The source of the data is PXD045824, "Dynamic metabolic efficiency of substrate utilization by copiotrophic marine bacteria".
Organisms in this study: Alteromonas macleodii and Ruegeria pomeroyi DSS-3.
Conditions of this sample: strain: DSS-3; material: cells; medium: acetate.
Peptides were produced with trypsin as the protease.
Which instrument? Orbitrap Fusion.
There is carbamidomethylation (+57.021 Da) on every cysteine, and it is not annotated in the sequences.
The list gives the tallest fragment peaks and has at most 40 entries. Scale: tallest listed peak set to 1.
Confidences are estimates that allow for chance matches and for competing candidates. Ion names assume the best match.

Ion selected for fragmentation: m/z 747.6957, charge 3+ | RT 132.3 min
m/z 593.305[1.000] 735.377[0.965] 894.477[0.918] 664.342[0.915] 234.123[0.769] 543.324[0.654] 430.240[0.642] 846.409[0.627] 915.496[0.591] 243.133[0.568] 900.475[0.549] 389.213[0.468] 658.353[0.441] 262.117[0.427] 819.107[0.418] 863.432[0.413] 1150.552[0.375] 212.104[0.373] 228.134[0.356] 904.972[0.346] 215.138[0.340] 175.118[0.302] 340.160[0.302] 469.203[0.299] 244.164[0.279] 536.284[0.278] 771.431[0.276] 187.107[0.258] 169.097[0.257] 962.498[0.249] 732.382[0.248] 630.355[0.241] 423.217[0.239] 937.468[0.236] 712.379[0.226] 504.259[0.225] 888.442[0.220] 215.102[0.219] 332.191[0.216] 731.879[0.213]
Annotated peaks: y6 at 593.31, y8 at 735.38, y7 at 664.34, a2 at 234.12, y9-17 at 846.41, y4 at 389.21, b2 at 262.12, y9 at 863.43, y12 at 1150.55, internal PNQ at 340.16, internal PNQE at 469.20, y5 at 536.28, y10 at 962.50, y3 at 332.19
What it could be:
- NFPNQETFLGMVQAAGFGNAK	high
Calculated mass: 2240.0684 Da | Share of listed intensity explained: 43% | Bonds covered: 10 of 20 | Observed mass: 2240.065 Da | Order taken from the database: N1-F2, P3-L9, G10-M11, N19-K21